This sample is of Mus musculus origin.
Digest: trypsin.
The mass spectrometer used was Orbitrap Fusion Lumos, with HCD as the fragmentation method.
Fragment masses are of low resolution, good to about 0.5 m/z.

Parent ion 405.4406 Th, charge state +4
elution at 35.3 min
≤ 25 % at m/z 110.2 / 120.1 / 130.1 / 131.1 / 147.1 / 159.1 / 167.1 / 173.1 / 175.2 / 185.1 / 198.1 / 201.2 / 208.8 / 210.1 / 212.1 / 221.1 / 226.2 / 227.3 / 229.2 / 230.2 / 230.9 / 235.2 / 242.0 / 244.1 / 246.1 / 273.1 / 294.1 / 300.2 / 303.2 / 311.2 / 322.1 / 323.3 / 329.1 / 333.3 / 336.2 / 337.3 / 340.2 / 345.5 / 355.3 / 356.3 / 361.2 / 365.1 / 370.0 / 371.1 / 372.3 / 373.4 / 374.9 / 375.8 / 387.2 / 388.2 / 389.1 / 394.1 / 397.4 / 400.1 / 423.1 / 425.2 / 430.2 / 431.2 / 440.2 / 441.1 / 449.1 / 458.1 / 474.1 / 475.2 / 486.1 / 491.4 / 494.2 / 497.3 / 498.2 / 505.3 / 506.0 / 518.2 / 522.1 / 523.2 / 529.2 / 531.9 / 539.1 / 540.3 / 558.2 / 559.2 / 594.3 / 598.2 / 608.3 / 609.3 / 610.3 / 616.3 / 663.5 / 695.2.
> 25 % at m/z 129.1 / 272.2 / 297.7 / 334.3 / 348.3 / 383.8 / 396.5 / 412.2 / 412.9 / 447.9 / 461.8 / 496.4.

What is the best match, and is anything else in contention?
* SRADAGHAGVSANMM(ox)K - 95%

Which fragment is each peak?
110.2 imm. H
129.1 y1-H2O
147.1 y1
244.1 b2
294.1 y2
348.3 b7^2+
383.8 b8^2+
412.2 b9^2+
425.2 y3
430.2 b4
461.8 b10^2+
496.4 b11-H2O^2+
505.3 b11^2+
539.1 y4
558.2 b6
559.2 b6 isotope
695.2 b7

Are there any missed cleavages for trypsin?
Total missed: 1 (after R2).

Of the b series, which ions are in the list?
b2, b4, b6, b7, b8, b9, b10 and b11.

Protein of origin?
Spindlin-1 (Spin1, Q61142), residues 13 to 28.

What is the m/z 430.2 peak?
m/z 430.2 is due to b4, that is, the first 4 residues (SRAD), charge 1+.